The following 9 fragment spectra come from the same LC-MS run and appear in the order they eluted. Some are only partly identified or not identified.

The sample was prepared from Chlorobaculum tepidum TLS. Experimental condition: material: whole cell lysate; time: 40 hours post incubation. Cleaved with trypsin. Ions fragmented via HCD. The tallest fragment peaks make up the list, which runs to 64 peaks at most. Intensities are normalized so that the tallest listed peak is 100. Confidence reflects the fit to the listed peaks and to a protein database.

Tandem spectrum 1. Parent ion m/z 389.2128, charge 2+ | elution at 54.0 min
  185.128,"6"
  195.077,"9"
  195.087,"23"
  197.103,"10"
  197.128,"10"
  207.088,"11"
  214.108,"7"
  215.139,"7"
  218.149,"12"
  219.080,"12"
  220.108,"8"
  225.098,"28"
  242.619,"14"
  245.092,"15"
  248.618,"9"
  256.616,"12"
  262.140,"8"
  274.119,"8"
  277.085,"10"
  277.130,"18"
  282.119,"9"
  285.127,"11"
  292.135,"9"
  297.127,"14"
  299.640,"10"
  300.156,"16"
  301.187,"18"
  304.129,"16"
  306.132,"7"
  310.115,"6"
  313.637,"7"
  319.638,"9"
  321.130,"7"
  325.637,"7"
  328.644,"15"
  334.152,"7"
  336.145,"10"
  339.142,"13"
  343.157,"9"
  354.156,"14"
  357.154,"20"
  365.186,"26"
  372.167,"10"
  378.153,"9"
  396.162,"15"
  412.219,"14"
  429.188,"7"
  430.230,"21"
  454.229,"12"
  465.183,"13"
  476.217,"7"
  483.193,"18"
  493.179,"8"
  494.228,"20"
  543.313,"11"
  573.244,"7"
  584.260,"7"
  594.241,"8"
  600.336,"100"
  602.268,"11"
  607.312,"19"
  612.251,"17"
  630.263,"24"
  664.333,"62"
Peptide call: LGLEM[+15.9949]AK
P(correct): 99%
PTMs: oxidation on M5; Precursor error: +1.1 ppm
Explained peaks: 218.149 y(2), 301.187 y(3)-CH4SO, 365.186 y(3), 430.230 y(4)-CH4SO, 476.217 y(4)-H2O, 494.228 y(4), 543.313 y(5)-CH4SO, 600.336 y(6)-CH4SO, 607.312 y(5), 664.333 y(6)

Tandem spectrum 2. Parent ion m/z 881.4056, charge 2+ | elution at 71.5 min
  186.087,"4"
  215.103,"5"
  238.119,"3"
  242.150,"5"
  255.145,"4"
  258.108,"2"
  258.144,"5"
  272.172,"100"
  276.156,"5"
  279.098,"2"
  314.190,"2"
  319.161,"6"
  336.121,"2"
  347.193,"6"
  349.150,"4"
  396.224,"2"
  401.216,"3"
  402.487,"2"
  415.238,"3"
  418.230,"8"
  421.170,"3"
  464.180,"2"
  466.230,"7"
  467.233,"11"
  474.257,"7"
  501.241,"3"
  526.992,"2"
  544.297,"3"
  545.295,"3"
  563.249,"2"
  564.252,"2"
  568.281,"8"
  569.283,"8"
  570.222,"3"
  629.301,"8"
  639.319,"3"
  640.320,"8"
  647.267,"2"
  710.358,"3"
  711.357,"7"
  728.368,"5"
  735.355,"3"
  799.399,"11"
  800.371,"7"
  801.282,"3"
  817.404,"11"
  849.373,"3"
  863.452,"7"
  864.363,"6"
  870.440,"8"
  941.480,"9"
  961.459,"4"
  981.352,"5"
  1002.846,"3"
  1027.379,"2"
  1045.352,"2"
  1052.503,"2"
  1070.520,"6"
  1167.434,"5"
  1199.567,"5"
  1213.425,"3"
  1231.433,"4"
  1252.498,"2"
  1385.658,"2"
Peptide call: VDYGQEEAAAVQGGDPR
P(correct): 99%
PTMs: none; Precursor error: +0.1 ppm
Explained peaks: 186.087 internal GQ, 215.103 b(2), 242.150 internal AAV, 255.145 y(2)-NH3, 258.108 internal QE, 272.172 y(2), 279.098 internal DY, 336.121 internal DYG, 349.150 internal YGQ, 464.180 internal DYGQ, 501.241 y(5), 563.249 b(5), 629.301 y(6), 710.358 y(7)-H2O, 728.368 y(7), 799.399 y(8), 870.440 y(9), 941.480 y(10), 1052.503 y(11)-H2O, 1070.520 y(11), 1199.567 y(12)
Another precursor seems to contribute: GM[+15.9949]TDGGHEEDWIAAEK/2 at m/z 881.37, with 276.156 y(2), 347.193 y(3), 418.230 y(4), 801.282 b(8), 961.459 y(8), 1045.352 b(10), 1231.433 b(11)

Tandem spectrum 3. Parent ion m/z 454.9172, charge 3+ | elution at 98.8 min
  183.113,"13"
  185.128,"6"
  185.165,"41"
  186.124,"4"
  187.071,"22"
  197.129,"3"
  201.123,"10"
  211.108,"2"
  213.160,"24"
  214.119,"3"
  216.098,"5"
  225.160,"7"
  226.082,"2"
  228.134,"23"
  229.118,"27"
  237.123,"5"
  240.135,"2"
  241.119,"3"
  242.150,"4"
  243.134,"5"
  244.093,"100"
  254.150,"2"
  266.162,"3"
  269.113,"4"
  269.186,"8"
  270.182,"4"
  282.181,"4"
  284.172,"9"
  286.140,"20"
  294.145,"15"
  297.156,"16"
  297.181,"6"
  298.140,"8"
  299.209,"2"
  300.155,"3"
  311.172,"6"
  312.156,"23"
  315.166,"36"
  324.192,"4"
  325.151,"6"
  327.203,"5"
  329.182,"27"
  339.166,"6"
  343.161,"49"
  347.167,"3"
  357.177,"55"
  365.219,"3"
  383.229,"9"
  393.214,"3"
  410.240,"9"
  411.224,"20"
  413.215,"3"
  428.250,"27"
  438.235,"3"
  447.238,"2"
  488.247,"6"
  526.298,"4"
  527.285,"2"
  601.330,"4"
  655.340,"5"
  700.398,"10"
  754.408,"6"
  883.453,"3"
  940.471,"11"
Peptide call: NVTDKFIVVGDR
P(correct): 75%
Explained peaks: 186.124 a(2), 214.119 b(2), 297.156 b(3)-H2O, 298.140 b(3)-NH3, 315.166 b(3), 347.167 y(3), 527.285 y(5)-H2O
Another precursor seems to contribute: ALGALGEVEIEHK/3 at m/z 455.92, with 185.128 b(2), 242.150 b(3), 284.172 y(2), 413.215 y(3), 526.298 y(4), 655.340 y(5), 754.408 y(6), 883.453 y(7), 940.471 y(8)

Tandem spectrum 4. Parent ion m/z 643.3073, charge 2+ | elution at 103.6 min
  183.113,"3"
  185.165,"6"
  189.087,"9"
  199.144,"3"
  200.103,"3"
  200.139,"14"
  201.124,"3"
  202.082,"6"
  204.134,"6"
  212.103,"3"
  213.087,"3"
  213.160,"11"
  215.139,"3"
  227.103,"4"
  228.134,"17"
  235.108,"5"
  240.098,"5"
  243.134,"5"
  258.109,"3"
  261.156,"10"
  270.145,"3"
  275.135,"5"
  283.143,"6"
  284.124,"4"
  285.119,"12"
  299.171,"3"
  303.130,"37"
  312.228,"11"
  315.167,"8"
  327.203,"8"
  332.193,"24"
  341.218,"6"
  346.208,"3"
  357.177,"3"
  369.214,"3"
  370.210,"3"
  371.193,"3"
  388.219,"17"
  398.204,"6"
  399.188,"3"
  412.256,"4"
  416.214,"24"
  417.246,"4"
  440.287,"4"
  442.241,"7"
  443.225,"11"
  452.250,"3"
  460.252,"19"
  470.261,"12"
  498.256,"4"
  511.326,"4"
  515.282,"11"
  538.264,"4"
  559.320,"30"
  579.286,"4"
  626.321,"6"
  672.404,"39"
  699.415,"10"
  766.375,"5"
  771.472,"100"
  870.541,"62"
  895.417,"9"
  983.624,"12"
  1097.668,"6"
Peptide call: DFKELDFTDR
P(correct): 90%
PTMs: none; Precursor error: +1.1 ppm
Explained peaks: 235.108 a(2), 538.264 y(4), 766.375 y(6), 895.417 b(7)
Another precursor seems to contribute: TSNLVVIVQAGGK/2 at m/z 643.38, with 189.087 b(2), 204.134 y(2), 261.156 y(3), 303.130 b(3), 332.193 y(4), 416.214 b(4), 460.252 y(5), 515.282 b(5), 559.320 y(6), 672.404 y(7), 771.472 y(8), 870.541 y(9), 983.624 y(10), 1097.668 y(11)

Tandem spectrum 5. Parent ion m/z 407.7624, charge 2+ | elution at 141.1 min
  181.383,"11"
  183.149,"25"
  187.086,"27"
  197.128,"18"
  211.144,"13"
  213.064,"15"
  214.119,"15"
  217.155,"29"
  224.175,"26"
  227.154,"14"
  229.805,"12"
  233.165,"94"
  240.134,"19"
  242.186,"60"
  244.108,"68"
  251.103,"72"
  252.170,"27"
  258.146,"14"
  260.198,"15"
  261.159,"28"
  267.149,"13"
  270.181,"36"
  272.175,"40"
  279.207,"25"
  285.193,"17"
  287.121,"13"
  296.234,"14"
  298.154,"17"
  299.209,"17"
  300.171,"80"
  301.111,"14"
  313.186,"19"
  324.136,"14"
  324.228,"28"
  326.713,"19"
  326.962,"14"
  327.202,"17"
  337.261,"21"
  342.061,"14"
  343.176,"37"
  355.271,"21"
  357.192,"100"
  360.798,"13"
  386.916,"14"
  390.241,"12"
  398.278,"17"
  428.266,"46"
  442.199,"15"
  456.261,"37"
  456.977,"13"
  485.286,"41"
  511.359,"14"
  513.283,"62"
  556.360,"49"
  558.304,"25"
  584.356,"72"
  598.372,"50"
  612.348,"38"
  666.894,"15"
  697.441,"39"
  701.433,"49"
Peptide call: IKLWGVV
P(correct): 95%
PTMs: none; Precursor error: -1.2 ppm
Explained peaks: 217.155 y(2), 224.175 b(2)-H2O, 242.186 b(2), 337.261 b(3)-H2O, 355.271 b(3), 598.372 b(5), 697.441 b(6), 701.433 y(6)

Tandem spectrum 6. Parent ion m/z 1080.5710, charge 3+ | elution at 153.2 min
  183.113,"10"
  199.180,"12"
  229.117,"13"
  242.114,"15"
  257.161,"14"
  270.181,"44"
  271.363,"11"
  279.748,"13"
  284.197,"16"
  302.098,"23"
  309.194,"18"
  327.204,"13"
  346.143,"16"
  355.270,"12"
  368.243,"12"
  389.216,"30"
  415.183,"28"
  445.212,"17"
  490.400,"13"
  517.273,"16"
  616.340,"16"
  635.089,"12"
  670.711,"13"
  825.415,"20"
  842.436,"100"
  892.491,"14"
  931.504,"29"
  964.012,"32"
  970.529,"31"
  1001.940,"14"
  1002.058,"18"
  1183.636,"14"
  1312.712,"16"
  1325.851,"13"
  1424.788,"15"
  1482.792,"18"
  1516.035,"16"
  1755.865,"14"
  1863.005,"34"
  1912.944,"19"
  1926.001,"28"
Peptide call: VGLIDADLYGPSIPTM[+15.9949]VGLQNVKPEVQNQK
P(correct): 90%
PTMs: oxidation on M16; Precursor error: +0.1 ppm
Explained peaks: 242.114 internal GPS, 257.161 y(2)-H2O, 270.181 b(3), 284.197 internal GLI, 302.098 internal DAD, 346.143 internal PTM[+15.9949], 389.216 y(3), 415.183 internal IDAD, 445.212 internal PTM[+15.9949]V, 517.273 y(4), 616.340 y(5), 825.415 y(7)-NH3, 842.436 y(7), 970.529 y(8), 1183.636 y(10), 1424.788 y(12), 1926.001 y(17)

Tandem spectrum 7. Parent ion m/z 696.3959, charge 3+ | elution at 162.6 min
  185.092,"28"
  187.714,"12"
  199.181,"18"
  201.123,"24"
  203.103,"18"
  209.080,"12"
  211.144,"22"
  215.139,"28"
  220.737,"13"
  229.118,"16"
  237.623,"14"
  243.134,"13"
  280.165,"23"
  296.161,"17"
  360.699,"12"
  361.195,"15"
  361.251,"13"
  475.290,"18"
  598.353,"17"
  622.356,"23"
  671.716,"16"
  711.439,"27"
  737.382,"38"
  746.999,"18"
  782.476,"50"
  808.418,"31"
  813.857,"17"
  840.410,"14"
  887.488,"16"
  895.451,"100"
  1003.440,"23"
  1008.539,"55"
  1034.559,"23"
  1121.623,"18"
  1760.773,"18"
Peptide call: PGKTTLLAPSILSADFTNLK
P(correct): 99%
PTMs: none; Precursor error: -0.7 ppm
Explained peaks: 185.092 internal PS, 201.123 internal SI, 203.103 internal TT, 215.139 internal TL, 475.290 y(4), 598.353 b(6), 622.356 y(5), 711.439 b(7), 737.382 y(6), 782.476 b(8), 808.418 y(7), 895.451 y(8), 1008.539 y(9), 1121.623 y(10)

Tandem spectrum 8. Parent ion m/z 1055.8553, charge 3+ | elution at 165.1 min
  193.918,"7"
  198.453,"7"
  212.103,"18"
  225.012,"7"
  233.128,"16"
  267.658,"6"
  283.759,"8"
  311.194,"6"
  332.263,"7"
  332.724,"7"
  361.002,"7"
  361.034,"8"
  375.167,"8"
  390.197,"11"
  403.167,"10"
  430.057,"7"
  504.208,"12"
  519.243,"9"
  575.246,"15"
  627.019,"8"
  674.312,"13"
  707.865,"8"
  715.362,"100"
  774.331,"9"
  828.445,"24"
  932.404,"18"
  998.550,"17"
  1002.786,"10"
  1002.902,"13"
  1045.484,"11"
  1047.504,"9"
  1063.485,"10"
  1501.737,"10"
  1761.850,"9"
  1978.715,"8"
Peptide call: TATM[+15.9949]ELESALIVEPYPNYEAVIPVENEK
P(correct): 90%
PTMs: oxidation on M4; Precursor error: -1.1 ppm
Explained peaks: 212.103 internal PN, 375.167 internal YPN, 390.197 y(3), 403.167 b(4)-H2O, 504.208 internal PNYE, 519.243 y(4), 575.246 internal PNYEA, 674.312 internal PNYEAV, 715.362 y(6), 774.331 b(7)-H2O, 828.445 y(7), 932.404 b(9)-H2O, 998.550 y(9), 1045.484 b(10)-H2O, 1063.485 b(10), 1501.737 b(14), 1761.850 b(16)

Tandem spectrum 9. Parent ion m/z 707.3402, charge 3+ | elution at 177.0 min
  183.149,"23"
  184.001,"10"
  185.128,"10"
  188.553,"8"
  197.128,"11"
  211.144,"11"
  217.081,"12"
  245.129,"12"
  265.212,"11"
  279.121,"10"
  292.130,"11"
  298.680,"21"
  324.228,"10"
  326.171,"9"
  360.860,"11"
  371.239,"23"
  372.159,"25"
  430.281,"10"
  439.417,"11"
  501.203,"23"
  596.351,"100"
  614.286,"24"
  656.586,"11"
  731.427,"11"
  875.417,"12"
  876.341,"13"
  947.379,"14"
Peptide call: [-17.0265]-QIM[+15.9949]ELM[+15.9949]DAVDSYIPQPVR
P(correct): 90%
PTMs: cyclisation to pyroglutamate on the N-terminus, oxidation on M3 and oxidation on M6; Precursor error: +1.0 ppm
Explained peaks: 183.149 internal IP-CO, 197.128 a(2), 211.144 internal IP, 298.680 y(5)(2+), 371.239 y(3), 372.159 b(3), 501.203 b(4), 596.351 y(5), 614.286 b(5), 876.341 b(7), 947.379 b(8)